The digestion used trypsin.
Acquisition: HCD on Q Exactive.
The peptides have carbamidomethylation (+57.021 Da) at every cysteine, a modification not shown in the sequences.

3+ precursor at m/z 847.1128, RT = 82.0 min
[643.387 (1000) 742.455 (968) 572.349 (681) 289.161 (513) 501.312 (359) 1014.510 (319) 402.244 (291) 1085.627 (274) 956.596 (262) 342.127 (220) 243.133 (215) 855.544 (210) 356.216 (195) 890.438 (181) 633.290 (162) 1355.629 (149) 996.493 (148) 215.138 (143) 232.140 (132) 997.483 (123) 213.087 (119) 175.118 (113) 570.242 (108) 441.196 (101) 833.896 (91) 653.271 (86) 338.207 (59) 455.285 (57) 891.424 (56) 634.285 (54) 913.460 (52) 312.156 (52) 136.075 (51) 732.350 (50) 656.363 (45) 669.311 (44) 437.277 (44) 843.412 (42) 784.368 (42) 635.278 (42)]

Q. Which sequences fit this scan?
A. ELIVNSEQTPDEVETLVAAVLGGR
P(correct): 0.99

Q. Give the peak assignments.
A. 175.118 = y1, 213.087 = internal PD, 215.138 = a2, 232.140 = y2, 243.133 = b2, 289.161 = y3, 338.207 = b3-18, 342.127 = internal PDE, 356.216 = b3, 402.244 = y4, 437.277 = b4-18, 441.196 = internal PDEV, 455.285 = b4, 501.312 = y5, 570.242 = internal PDEVE, 572.349 = y6, 643.387 = y7, 656.363 = b6, 742.455 = y8, 855.544 = y9, 913.460 = b8, 996.493 = b9-18, 997.483 = b9-17, 1014.510 = b9, 1085.627 = y11, 1355.629 = b12

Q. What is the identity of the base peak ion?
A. m/z 643.387 corresponds to y7, i.e. the last 7 residues (AAVLGGR), charge 1+.

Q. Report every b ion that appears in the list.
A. b2, b3, b4, b6, b8, b9 and b12.

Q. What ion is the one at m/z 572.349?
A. The ion at m/z 572.349 is y6, corresponding to the last 6 residues (AVLGGR), charge 1+.